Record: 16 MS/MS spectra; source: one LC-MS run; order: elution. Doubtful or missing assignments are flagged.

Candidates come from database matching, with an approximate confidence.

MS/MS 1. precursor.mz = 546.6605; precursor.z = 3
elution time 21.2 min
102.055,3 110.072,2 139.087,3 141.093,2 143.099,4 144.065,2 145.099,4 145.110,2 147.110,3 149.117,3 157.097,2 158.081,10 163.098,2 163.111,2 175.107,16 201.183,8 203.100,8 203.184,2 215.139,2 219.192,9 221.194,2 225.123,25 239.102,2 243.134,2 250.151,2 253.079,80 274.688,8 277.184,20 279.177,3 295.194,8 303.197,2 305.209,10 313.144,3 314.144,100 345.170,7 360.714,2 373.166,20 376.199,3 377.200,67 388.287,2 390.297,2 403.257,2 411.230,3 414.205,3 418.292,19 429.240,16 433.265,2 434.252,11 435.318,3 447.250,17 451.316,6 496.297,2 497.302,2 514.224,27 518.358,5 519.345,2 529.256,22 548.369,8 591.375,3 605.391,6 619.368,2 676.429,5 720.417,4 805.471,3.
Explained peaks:
451.316,y1 +K(itraq8)
548.369,y2 +P
274.688,y2++
605.391,y3 +G
303.197,y3++
676.429,y4 +A
805.471,y5 +E
591.375,b3 +TGK(itraq8)
720.417,b4 +E
360.714,b4++
102.055,imm(E)
305.209,cleaved tag
Putative IDs:
#1 TGK(itraq8)ELEAGPK(itraq8)	90%

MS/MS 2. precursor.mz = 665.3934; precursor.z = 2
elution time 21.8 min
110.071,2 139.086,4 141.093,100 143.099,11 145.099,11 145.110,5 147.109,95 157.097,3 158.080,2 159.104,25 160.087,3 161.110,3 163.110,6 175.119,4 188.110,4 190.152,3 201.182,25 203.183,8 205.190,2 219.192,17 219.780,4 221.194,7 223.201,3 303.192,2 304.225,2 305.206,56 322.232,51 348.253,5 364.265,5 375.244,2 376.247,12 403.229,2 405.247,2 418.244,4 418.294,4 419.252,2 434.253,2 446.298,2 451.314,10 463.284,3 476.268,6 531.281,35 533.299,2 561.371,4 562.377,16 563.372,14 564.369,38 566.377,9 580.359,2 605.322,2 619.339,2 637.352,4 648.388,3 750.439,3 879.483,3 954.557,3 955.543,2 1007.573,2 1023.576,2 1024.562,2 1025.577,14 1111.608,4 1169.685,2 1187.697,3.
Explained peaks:
451.314,y1 +K(itraq8)
580.359,y2 +E
434.253,y5++ +SSL
954.557,y6 +S
376.247,b1 +(itraq8)-A
463.284,b2 +S
637.352,b4 +SS
750.439,b5 +L
879.483,b6 +E
619.339,b4-H2O
348.253,a1
Putative IDs:
#1 (itraq8)-ASSSLEK(itraq8)	20%
#2 (itraq8)-ASSSIEK(itraq8)	20%
These differ only by I and L, which have the same mass.

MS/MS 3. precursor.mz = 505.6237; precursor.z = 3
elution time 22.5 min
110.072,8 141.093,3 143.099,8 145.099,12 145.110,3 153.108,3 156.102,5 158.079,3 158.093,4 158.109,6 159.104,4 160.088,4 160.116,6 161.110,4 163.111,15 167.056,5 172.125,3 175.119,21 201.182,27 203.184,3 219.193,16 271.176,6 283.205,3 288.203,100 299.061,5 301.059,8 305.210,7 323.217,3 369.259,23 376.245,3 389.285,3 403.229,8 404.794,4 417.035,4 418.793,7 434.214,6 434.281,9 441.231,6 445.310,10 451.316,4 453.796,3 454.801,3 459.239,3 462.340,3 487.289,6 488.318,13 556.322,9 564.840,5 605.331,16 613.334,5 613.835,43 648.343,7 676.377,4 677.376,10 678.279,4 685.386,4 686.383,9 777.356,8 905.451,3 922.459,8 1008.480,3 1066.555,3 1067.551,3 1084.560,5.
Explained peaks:
175.119,y1 +R
288.203,y2 +L
403.229,y3 +D
678.279,y5 +C(cam)D
777.356,y6 +V
369.259,b1++ +(itraq8)-K(itraq8)
418.793,b2++ +V
556.322,b4++ +C(cam)D
613.835,b5++ +D
158.093,y1-NH3
271.176,y2-NH3
305.210,cleaved tag
Putative IDs:
#1 (itraq8)-K(itraq8)VC(cam)DDLR at M+1	98%

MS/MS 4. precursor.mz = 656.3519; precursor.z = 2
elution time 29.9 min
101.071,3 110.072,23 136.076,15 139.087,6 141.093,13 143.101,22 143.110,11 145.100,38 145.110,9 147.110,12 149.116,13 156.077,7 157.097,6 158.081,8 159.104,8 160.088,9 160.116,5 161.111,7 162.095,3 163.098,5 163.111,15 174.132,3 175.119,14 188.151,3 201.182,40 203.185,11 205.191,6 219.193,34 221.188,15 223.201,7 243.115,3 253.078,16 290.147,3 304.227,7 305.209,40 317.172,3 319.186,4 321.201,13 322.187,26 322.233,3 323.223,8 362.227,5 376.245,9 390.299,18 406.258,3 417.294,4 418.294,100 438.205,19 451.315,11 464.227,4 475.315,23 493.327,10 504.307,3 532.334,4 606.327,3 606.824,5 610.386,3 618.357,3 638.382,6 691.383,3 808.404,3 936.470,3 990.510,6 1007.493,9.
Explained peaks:
175.119,y1 +R
322.187,y2 +F
808.404,y7
936.470,y8 +Q
376.245,b1 +(itraq8)-A
504.307,b2 +Q
618.357,b3 +N
990.510,b7
101.071,imm(Q)
Putative IDs:
#1 (itraq8)-AQNVASDFR	30%

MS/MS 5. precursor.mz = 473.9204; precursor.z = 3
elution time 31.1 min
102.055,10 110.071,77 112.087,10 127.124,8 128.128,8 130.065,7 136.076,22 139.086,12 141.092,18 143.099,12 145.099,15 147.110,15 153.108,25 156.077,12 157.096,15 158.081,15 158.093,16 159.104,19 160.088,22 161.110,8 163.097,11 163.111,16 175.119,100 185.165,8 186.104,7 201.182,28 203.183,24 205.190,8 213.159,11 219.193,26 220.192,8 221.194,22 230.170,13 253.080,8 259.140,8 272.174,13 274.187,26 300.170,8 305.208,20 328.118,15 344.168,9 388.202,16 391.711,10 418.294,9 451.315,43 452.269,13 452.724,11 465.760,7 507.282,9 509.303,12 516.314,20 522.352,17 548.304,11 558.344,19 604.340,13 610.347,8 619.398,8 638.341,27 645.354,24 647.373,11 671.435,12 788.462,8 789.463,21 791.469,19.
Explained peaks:
175.119,y1 +R
274.187,y2 +V
516.314,y4 +LE
645.354,y5 +E
391.711,y6++ +H
509.303,b2 +(itraq8)-FG
638.341,b3 +E
388.202,b4++ +H
452.724,b5++ +E
158.093,y1-NH3
610.347,a3
102.055,imm(E)
110.071,imm(H)
112.087,imm(R-NH3)
Putative IDs:
#1 (itraq8)-FGEHELEVR	99%

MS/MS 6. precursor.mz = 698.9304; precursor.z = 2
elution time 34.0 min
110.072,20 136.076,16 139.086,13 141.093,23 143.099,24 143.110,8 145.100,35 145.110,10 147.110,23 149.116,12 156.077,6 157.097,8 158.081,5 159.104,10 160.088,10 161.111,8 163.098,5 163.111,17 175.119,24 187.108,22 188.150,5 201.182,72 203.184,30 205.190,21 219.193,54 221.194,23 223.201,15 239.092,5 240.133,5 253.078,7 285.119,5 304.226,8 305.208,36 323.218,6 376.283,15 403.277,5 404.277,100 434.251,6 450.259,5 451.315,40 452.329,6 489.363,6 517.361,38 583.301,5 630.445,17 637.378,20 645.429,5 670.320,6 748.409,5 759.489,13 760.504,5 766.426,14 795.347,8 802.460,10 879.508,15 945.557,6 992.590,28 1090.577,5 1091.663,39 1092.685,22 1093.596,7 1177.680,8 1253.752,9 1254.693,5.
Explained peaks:
451.315,y1 +K(itraq8)
637.378,y3 +GE
766.426,y4 +E
879.508,y5 +L
992.590,y6 +L
404.277,b1 +(itraq8)-V
517.361,b2 +L
630.445,b3 +L
759.489,b4 +E
945.557,b6 +GE
748.409,y4-H2O
376.283,a1
489.363,a2
305.208,cleaved tag
Putative IDs:
#1 (itraq8)-VLLEGEK(itraq8) at M+1	90%

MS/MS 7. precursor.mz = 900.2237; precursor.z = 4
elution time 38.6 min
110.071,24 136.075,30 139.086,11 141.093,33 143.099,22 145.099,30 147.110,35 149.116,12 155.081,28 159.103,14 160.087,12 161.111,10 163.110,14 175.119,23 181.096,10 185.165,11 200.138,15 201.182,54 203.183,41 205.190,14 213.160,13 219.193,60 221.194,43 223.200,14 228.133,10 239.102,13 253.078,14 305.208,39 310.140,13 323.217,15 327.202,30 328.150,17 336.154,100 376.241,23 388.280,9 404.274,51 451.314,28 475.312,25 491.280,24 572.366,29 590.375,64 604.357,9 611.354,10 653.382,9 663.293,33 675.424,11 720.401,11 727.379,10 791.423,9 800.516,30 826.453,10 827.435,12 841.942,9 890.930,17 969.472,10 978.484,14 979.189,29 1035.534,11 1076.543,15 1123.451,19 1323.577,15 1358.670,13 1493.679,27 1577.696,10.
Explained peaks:
239.102,y2 +GY
336.154,y3 +P
663.293,y6 +PTE
491.280,b2 +(itraq8)-AD
604.357,b3 +I
720.401,b7++
841.942,b9++ +NE
978.484,b12++ +DGT
979.189,b18+++
890.930,b10-NH3++
969.472,b12-H2O++
1076.543,b14-H2O++
310.140,internal PTE-H2O
328.150,internal PTE
791.423,internal K(itraq8)DNE
136.075,imm(Y)
Putative IDs:
#1 (itraq8)-ADIQC(cam)K(itraq8)DNEDGTLTIGYK(itraq8)PTEPGY	75%

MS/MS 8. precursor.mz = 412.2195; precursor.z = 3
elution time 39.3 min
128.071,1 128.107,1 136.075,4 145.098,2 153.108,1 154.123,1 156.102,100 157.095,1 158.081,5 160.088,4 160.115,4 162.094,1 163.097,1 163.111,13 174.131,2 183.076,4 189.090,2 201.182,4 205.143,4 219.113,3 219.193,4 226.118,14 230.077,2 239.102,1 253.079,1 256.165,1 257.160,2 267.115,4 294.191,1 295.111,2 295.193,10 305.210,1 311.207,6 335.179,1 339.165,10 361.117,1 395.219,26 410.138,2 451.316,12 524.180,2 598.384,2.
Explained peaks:
451.316,y1 +K(itraq8)
598.384,y2 +F
295.111,b2 +YM
410.138,b3 +D
524.180,b4 +N
267.115,a2
136.075,imm(Y)
305.210,cleaved tag
Putative IDs:
#1 YMDNIFK(itraq8)	75%

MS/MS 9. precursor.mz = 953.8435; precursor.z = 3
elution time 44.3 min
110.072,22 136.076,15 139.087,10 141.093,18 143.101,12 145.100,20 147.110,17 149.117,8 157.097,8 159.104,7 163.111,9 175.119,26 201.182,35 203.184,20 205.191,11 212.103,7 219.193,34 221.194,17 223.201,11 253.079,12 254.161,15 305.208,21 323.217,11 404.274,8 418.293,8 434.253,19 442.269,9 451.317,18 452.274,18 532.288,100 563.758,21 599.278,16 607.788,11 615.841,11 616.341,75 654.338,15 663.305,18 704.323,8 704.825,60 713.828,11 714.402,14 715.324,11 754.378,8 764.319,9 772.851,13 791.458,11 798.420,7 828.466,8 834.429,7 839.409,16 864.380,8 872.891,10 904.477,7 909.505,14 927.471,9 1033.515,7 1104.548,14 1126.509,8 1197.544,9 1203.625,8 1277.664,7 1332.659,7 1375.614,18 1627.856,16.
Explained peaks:
175.119,y1 +R
904.477,y8
1033.515,y9 +E
1104.548,y10 +A
1203.625,y11 +V
1332.659,y12 +E
1627.856,y15 +PVV
434.253,b1 +(itraq8)-E
616.341,b5++
714.402,b7++ +PV
828.466,b9++ +VE
136.076,imm(Y)
Putative IDs:
#1 (itraq8)-EYSK(itraq8)DPVVEVAETC(cam)QLAVGR at M+1	90%

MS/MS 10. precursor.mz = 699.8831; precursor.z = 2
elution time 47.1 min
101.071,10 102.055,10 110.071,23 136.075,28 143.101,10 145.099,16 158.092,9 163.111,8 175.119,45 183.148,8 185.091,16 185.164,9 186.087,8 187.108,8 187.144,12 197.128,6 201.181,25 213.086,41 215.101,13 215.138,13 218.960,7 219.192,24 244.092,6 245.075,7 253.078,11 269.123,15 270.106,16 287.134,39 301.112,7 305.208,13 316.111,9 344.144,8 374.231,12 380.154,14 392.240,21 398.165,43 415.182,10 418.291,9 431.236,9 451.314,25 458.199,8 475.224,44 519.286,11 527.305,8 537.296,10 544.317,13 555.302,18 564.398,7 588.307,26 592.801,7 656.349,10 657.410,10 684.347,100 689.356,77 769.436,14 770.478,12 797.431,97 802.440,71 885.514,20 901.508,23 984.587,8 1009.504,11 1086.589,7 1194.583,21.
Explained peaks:
175.119,y1 +R
431.236,y4 +AQG
544.317,y5 +L
657.410,y6 +I
770.478,y7 +L
885.514,y8 +D
984.587,y9 +V
215.101,b2 +VD
344.144,b3 +E
415.182,b4 +A
158.092,y1-NH3
187.108,a2
101.071,imm(Q)
102.055,imm(E)
Putative IDs:
#1 VDEAVDLILAQGR	90%

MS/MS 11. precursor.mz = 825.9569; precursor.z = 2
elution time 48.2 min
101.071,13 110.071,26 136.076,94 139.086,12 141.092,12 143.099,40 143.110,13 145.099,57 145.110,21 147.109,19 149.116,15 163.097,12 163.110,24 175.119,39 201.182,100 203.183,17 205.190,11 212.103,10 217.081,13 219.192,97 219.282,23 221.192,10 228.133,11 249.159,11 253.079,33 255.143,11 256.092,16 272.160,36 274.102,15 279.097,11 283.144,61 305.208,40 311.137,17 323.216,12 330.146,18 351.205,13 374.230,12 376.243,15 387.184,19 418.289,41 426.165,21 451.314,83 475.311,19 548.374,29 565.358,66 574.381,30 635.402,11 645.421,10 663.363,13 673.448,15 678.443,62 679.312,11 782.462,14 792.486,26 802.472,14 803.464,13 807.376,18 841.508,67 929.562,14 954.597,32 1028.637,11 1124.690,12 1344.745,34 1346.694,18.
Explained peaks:
451.314,y1 +K(itraq8)
565.358,y2 +N
678.443,y3 +L
841.508,y4 +Y
954.597,y5 +L
1124.690,y7 +GL
311.137,b2 +FY
426.165,b3 +D
679.312,b6-H2O
283.144,a2
256.092,internal DTG-H2O
272.160,internal TGL
274.102,internal DTG
387.184,internal DTGL
136.076,imm(Y)
Putative IDs:
#1 FYDTGLLYLNK(itraq8)	99%

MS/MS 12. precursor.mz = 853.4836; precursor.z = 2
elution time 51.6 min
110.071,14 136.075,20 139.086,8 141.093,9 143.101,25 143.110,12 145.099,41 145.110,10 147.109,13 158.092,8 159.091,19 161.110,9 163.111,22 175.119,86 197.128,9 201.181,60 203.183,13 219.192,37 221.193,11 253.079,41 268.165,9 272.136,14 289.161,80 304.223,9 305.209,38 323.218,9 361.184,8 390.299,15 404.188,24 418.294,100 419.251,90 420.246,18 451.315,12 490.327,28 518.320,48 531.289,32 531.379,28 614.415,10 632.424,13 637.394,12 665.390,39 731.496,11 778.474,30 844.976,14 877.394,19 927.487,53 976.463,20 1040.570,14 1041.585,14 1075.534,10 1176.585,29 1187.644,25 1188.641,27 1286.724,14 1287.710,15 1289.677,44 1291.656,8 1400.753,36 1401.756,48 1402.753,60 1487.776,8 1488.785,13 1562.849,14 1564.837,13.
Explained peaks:
175.119,y1 +R
361.184,y3 +AD
531.289,y5 +GL
927.487,y9
1040.570,y10 +L
1187.644,y11 +F
1286.724,y12 +V
419.251,b1 +(itraq8)-N
518.320,b2 +V
665.390,b3 +F
778.474,b4 +L
158.092,y1-NH3
272.136,y2-H2O
490.327,a2
637.394,a3
268.165,internal PVA
305.209,cleaved tag
1188.641,y11 M+1
Putative IDs:
#1 (itraq8)-NVFLPVAEGLADR at M+1	99%

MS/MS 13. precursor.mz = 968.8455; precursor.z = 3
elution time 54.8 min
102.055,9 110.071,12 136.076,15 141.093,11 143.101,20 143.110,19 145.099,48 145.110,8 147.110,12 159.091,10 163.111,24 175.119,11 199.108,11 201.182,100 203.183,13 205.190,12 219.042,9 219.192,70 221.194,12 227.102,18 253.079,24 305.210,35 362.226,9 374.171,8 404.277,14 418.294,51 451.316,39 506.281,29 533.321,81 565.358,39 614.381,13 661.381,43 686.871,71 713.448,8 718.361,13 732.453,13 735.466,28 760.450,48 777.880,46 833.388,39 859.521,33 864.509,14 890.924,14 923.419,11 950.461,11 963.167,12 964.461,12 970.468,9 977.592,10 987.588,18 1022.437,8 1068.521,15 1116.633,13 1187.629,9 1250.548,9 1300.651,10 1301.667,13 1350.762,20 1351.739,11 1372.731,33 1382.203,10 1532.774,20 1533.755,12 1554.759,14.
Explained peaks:
451.316,y1 +K(itraq8)
565.358,y2 +N
735.466,y4 +GI
864.509,y5 +E
977.592,y6 +L
1350.762,y9 +PEF
418.294,b1 +(itraq8)-L
533.321,b2 +D
661.381,b3 +Q
760.450,b4 +V
859.521,b5 +V
987.588,b6 +Q
1116.633,b7 +E
1554.759,b11
950.461,y14-H2O++
732.453,a4
963.167,prec-NH3+++
374.171,internal PEF
102.055,imm(E)
Putative IDs:
#1 (itraq8)-LDQVVQEAETDPEFLEGINK(itraq8) + a sodium ion in place of a proton (+21.982 Da) (site open)	90%

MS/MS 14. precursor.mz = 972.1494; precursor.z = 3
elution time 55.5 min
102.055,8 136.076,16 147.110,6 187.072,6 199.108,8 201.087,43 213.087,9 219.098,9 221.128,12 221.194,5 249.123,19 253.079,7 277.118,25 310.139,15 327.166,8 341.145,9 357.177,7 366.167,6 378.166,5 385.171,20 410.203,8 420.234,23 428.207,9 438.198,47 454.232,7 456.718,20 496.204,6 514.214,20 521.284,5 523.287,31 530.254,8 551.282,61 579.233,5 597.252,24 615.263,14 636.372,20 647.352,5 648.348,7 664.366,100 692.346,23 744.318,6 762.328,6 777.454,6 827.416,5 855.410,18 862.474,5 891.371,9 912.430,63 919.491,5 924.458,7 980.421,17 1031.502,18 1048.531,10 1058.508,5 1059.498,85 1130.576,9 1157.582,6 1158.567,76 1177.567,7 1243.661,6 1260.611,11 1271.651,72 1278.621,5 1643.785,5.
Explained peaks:
219.098,y2 +EA
366.167,y3 +F
980.421,y9
1643.785,y15
420.234,b1 +(itraq8)-D
521.284,b2 +T
692.346,b4 +GN
855.410,b5 +Y
912.430,b6 +G
1059.498,b7 +F
1158.567,b8 +V
1271.651,b9 +L
201.087,y2-H2O
827.416,a5
1031.502,a7
1130.576,a8
1243.661,a9
187.072,internal GE
199.108,internal PT
213.087,internal PD
221.128,internal TF-CO
249.123,internal TF
277.118,internal FE
310.139,internal PPD
341.145,internal PDQ
357.177,internal DQI
378.166,internal ETF
385.171,internal PTGE
438.198,internal PPDQ
514.214,internal PTGEE
551.282,internal PPDQI
615.263,internal PTGEET
664.366,internal PPDQII
102.055,imm(E)
136.076,imm(Y)
Putative IDs:
#1 (itraq8)-DTGNYGFVLPPDQIIPTGEETFEA	90%
Cleavage: one end was not made by the enzyme

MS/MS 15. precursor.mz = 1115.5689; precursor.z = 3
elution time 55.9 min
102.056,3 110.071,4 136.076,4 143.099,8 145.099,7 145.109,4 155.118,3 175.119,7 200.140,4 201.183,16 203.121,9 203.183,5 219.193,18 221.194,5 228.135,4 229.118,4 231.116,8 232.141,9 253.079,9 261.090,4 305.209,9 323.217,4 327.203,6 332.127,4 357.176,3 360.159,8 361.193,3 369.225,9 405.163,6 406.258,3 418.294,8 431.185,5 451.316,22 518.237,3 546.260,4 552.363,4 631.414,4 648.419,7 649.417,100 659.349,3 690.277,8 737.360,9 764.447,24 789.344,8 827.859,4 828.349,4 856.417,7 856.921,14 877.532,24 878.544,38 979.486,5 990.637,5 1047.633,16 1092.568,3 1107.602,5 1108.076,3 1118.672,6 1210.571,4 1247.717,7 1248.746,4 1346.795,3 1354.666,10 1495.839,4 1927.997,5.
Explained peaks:
451.316,y1 +K(itraq8)
552.363,y2 +T
649.417,y3 +P
764.447,y4 +D
877.532,y5 +I
1047.633,y7 +GI
1118.672,y8 +A
1247.717,y9 +E
1346.795,y10 +V
231.116,b2 +VM
360.159,b3 +E
690.277,b7
789.344,b8 +V
631.414,y3-H2O
828.349,b9-H2O
203.121,a2
200.140,internal NL-CO
228.135,internal NL
229.118,internal VE
261.090,internal ME
327.203,internal VNL
332.127,internal MEA
357.176,internal VEAG
102.056,imm(E)
136.076,imm(Y)
Putative IDs:
#1 VMEASGDVGYDAATGTFVNLVEAGIIDPTK(itraq8)	90%

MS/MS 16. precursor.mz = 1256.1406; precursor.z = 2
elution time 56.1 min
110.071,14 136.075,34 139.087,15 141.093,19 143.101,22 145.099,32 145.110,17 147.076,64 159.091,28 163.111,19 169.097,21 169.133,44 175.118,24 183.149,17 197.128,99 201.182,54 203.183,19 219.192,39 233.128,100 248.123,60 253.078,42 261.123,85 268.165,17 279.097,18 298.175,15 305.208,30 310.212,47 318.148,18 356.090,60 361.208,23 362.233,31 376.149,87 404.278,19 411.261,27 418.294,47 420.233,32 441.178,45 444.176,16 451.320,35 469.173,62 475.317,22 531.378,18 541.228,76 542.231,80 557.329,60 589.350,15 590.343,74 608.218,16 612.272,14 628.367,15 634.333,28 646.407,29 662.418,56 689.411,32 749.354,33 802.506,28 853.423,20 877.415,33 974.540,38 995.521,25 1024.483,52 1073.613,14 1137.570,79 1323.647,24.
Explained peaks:
147.076,y1 +Q
248.123,y2 +T
361.208,y3 +I
557.329,y5 +PV
628.367,y6 +A
420.233,b1 +(itraq8)-D
634.333,b3 +VD
749.354,b4 +D
877.415,b5 +Q
1024.483,b6 +F
1137.570,b7 +L
1323.647,b8 +W
268.165,internal VAP
310.212,internal PVI
318.148,internal GLM(ox)
411.261,internal PVIT
159.091,imm(W)
Putative IDs:
#1 (itraq8)-DVDDQFLWGSGLM(ox)VAPVITQ	98%
Cleavage: one end was not made by the enzyme

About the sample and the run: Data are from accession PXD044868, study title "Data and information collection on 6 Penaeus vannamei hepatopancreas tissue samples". Sample organism: Penaeus vannamei. Sample conditions: material: hepatopancreas; treatment: white spot syndrome virus infection; time: 12 h post infection. Protein digestion was performed with trypsin. Tandem mass spectra were obtained on Q Exactive HF.